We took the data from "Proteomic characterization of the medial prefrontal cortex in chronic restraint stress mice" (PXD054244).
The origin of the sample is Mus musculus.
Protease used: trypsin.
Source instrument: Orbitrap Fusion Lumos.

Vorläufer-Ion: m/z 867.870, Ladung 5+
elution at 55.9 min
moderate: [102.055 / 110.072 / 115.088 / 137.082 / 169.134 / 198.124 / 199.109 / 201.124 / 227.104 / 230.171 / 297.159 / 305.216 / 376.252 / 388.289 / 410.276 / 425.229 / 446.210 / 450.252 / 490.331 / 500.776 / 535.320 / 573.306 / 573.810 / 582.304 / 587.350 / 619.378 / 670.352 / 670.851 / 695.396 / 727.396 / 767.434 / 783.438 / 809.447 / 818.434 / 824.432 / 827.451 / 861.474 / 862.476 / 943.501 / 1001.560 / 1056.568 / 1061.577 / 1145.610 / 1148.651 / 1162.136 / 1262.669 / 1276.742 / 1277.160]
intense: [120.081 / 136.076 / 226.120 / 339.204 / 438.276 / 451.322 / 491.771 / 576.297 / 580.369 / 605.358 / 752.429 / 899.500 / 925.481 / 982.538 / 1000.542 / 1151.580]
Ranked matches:
1. (tmtpro)-AASAFFTYVSLNQEGK(tmtpro)PMPVPQLVPETEDEK(tmtpro) (confidence 0.90)
Chemical formula: C178[13C]21H311N39[15N]6O59S | Calculated monoisotopic mass: 4334.2966 Da | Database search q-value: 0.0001 | Protein: Cytosolic acyl coenzyme A thioester hydrolase (Acot7, Q91V12) | Residues: 326-356 | Taxon: Mus musculus | Measured neutral mass: 4334.314 Da | Residues the ladder does not order: A2-A4, Y8-V9, S10-K16, P17-V24, P25-E26
Peak labels: E immonium at 102.055 | F immonium at 120.081 | Y immonium at 136.076 | int PQ-28 at 198.124 | int PE-28 at 199.109 | int SL at 201.124 | int PQ at 226.120 | int PE at 227.104 | whole tag at 305.216 | int PQL at 339.204 | b1 at 376.252 | int VPQL at 438.276 | y1 at 451.322 | int GK(tmtpro) at 490.331 | y7(2+) at 576.297 | y2 at 580.369 | b4-18 at 587.350 | b4 at 605.358 | int EGK(tmtpro) at 619.378 | y3 at 695.396 | b5 at 752.429 | y4 at 824.432 | b6 at 899.500 | y5 at 925.481 | b7-18 at 982.538 | b7 at 1000.542 | b8-18 at 1145.610 | y7 at 1151.580 | b16(2+) at 1162.136 | b9 at 1262.669